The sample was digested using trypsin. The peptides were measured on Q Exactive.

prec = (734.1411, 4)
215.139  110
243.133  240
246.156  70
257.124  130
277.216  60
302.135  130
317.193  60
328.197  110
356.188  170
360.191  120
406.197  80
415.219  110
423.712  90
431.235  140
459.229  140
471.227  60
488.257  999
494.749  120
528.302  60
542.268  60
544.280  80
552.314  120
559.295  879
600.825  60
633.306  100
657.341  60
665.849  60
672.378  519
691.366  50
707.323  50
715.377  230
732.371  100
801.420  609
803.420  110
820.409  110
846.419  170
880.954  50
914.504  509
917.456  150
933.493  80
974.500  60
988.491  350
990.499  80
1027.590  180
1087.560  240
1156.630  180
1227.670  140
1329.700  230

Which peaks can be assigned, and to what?
215.139  internal LT
243.133  internal LE
246.156  y2
257.124  internal NAA
302.135  internal TAE
317.193  y3
360.191  internal PVY
406.197  internal LEY
415.219  internal LTAE
431.235  y4
471.227  y5-17
488.257  y5
542.268  y6-17
552.314  b7
559.295  y6
633.306  internal PVYMAA
672.378  y7
715.377  b8
801.420  y8
846.419  b9
914.504  y9
917.456  b10
988.491  b11
1027.590  y10
1087.560  b12
1156.630  y11
1227.670  y12

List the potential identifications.
VGAGAPVYMAAVLEYLTAEILELAGNAAR
Match confidence: firm
Competing matches: none

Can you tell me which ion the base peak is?
The ion y5 accounts for m/z 488.257: the last 5 residues (GNAAR), charge 1+.